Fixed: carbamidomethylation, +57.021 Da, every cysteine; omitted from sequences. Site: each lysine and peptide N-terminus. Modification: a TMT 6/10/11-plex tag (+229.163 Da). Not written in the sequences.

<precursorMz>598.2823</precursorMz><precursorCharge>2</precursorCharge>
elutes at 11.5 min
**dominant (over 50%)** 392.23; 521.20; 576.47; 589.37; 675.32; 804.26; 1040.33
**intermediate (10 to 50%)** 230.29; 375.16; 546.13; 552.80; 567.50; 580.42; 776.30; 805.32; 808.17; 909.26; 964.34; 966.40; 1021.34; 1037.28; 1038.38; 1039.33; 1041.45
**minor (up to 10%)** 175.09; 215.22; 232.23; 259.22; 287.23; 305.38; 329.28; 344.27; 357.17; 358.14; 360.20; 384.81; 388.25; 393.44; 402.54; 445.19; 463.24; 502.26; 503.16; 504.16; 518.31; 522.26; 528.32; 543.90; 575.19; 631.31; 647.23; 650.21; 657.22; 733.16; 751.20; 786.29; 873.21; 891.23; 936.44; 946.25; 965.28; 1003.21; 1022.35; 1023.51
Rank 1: GTGTEECGR
Match confidence: high, 99%
Formula: C43[13C]4H79N14[15N]O19S | Calculated monoisotopic mass: 1194.5502 Da | Precursor mass error: -0.1 ppm | Explained intensity: 63% | Cleavages seen: 8 of 8 | Protein: Metabotropic glutamate receptor 3 (Grm3, Q9QYS2) | Location: 51-59 | Taxon: Mus musculus | Observed mass: 1194.550 Da
Peaks accounted for:
175.09,y1+
232.23,y2+
259.22,a1+
287.23,b1+
360.20,a2+
375.16,y3-NH3+
388.25,b2+
392.23,y3+
445.19,b3+
503.16,y4-H2O+
518.31,a4+
521.20,y4+
522.26,y4+ isotope
528.32,b4-H2O+
546.13,b4+
589.37,precursor-H2O++
647.23,a5+
650.21,y5+
657.22,b5-H2O+
675.32,b5+
733.16,y6-H2O+
751.20,y6+
776.30,a6+
786.29,b6-H2O+
804.26,b6+
805.32,b6+ isotope
808.17,y7+
891.23,y8-H2O+
909.26,y8+
946.25,b7-H2O+
964.34,b7+
965.28,b7+ isotope
1003.21,b8-H2O+
1021.34,b8+
1022.35,b8+ isotope

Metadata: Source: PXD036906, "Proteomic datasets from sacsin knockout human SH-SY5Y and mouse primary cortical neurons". Sample source (organism): Mus musculus. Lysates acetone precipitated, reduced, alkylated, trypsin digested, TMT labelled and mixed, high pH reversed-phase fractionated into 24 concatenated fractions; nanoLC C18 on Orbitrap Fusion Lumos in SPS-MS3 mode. Peptides were produced with trypsin as the protease. Fragmented using CID. Fragment tolerance: 0.5 m/z.